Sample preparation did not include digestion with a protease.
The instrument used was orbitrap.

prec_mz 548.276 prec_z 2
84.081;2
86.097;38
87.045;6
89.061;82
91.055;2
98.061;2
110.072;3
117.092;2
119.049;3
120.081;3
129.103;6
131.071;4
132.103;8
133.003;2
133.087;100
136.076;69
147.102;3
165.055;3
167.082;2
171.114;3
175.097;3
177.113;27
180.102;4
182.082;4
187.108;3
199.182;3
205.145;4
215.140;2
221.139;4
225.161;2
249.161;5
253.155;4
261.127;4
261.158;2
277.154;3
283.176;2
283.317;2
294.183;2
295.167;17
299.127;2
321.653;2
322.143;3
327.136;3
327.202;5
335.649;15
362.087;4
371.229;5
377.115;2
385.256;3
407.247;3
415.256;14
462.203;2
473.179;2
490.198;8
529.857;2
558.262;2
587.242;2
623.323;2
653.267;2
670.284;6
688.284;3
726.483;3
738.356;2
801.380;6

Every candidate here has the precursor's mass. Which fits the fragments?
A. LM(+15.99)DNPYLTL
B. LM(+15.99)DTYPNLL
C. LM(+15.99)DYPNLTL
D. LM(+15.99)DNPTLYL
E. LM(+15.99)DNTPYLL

D; LM(+15.99)DNPTLYL. The number of matched b and y ions is 4 for A, 2 for B, 2 for C, 7 for D and 4 for E.

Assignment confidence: 99%
Annotation: immonium Y (136.076) | immonium L/I (86.097) | y2+ (295.167) | b4+ (490.198) | y1+ (132.103) | b7+ (801.380) | b6-H2O+ (670.284) | b2+ (261.127) | y2-H2O+ (277.154) | b6+ (688.284) | b5+ (587.242) | int M(+15.99)DN (377.115) | b4-NH3+ (473.179) | a4+ (462.203)